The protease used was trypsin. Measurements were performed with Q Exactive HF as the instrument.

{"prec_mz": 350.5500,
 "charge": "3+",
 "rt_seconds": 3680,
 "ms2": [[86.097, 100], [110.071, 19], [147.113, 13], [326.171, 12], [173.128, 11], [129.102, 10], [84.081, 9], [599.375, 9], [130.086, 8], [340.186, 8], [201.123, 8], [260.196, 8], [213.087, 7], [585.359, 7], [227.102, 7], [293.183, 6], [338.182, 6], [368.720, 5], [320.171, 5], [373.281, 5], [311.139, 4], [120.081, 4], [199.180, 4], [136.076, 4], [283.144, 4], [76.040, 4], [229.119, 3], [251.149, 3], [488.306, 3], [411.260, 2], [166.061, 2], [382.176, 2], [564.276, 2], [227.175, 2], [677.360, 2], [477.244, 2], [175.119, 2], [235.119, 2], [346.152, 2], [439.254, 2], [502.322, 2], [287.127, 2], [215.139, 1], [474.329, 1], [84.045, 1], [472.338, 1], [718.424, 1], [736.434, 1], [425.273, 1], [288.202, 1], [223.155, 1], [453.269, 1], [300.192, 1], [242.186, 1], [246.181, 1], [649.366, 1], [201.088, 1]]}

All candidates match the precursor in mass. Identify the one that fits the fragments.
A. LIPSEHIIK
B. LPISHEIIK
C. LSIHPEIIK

Select C (LSIHPEIIK). Matches (b and y ions) = 6 for A, 6 for B and 10 for C.

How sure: 99%
Assignments:
147.113 y1
260.196 y2
373.281 y3
502.322 y4
599.375 y5
300.192 y5^2
736.434 y6
368.720 y6^2
201.123 b2
677.360 b6
129.102 y1-H2O
130.086 y1-NH3
242.186 y2-H2O
718.424 y6-H2O
173.128 a2
649.366 a6
199.180 int(II-CO)
223.155 int(IH-CO)
227.102 int(PE)
227.175 int(II)
235.119 int(HP)
251.149 int(IH)
320.171 int(SIH-H2O)
338.182 int(SIH)
340.186 int(PEI)
453.269 int(PEII)
477.244 int(IHPE)
84.045 imm. E-H2O
84.081 imm. K-NH3
86.097 imm. L/I
110.071 imm. H